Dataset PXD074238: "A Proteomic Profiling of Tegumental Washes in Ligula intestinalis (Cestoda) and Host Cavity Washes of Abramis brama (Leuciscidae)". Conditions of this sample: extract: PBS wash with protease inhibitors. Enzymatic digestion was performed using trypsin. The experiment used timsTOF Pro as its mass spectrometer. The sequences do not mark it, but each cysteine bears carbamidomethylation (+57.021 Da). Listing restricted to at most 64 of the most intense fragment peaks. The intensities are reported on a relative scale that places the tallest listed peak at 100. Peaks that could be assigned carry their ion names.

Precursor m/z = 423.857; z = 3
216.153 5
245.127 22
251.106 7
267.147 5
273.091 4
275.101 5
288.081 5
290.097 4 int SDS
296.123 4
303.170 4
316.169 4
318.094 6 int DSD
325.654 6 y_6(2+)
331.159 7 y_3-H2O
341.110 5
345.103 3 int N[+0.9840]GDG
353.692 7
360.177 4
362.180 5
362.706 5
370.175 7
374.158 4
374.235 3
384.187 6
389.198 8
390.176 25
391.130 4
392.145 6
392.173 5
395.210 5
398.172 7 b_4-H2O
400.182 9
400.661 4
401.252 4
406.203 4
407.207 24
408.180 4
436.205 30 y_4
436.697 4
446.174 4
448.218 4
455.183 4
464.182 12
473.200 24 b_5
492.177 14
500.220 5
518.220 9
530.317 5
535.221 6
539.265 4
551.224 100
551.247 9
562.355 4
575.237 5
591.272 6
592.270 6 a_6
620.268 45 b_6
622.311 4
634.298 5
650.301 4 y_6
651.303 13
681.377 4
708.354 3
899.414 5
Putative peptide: KN[+0.9840]GDGFVDSDSK
Assignment confidence: 45%
Lower-ranked matches: none
Measured neutral mass: 1268.549 Da